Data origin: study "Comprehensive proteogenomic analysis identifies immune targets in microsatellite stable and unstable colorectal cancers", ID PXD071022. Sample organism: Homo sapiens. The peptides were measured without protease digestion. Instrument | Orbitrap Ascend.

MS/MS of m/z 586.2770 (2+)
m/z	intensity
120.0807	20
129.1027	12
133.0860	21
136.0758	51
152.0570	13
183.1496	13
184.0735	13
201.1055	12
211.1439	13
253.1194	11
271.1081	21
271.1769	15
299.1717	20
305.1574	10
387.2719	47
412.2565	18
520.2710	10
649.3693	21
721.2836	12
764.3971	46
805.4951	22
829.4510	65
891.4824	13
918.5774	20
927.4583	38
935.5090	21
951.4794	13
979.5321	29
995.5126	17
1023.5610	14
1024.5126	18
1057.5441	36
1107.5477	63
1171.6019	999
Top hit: M(+15.99)PYDFDIRV 0.90
Modifications: oxidation on M1
Chemical formula: C53H78N12O16S
Error: +1.3 ppm
Intensity explained: 14%
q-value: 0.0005
Organism: Homo sapiens
Neutral mass: 1170.539 Da
Stretches of unproven order: F5-D6, I7-V9
Fragment matches:
136.0758 → imm Y
387.2719 → y3
764.3971 → y6
927.4583 → y7
649.3693 → y5
120.0807 → imm F
1024.5126 → y8
721.2836 → b6-CH4SO